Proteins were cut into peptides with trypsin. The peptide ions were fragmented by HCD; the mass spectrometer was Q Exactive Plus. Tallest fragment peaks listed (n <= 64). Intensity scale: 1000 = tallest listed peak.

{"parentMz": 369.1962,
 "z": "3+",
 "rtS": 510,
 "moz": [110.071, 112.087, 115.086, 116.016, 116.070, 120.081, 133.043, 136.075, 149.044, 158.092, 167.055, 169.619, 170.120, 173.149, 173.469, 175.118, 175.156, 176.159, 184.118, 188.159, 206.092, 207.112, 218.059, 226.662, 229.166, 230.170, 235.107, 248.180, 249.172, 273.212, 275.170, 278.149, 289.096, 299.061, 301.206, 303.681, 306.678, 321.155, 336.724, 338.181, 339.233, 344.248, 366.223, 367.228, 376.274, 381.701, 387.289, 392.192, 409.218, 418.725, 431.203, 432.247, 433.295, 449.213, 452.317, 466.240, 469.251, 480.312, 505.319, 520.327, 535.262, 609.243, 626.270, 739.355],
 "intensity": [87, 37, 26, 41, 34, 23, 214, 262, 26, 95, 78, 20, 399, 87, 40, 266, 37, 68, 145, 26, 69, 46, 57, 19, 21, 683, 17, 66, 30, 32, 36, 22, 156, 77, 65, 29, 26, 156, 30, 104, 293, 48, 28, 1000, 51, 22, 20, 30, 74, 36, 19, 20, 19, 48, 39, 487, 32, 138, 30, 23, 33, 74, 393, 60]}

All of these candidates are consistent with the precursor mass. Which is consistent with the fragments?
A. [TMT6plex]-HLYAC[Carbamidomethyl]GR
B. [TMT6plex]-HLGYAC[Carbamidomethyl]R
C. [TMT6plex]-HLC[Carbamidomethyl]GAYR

Answer: C ([TMT6plex]-HLC[Carbamidomethyl]GAYR).

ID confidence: high, 99%
Peak assignments:
- 175.118: y1
- 338.181: y2
- 409.218: y3
- 466.240: y4
- 626.270: y5
- 739.355: y6
- 367.228: b1
- 184.118: b1++
- 480.312: b2
- 158.092: y1-NH3
- 321.155: y2-NH3
- 392.192: y3-NH3
- 449.213: y4-NH3
- 609.243: y5-NH3
- 339.233: a1
- 452.317: a2
- 207.112: int(AY-CO)
- 218.059: int(C[Carbamidomethyl]G)
- 235.107: int(AY)
- 289.096: int(C[Carbamidomethyl]GA)
- 110.071: immonium H
- 112.087: immonium R-NH3
- 133.043: immonium C(cam)
- 136.075: immonium Y
- 230.170: intact tag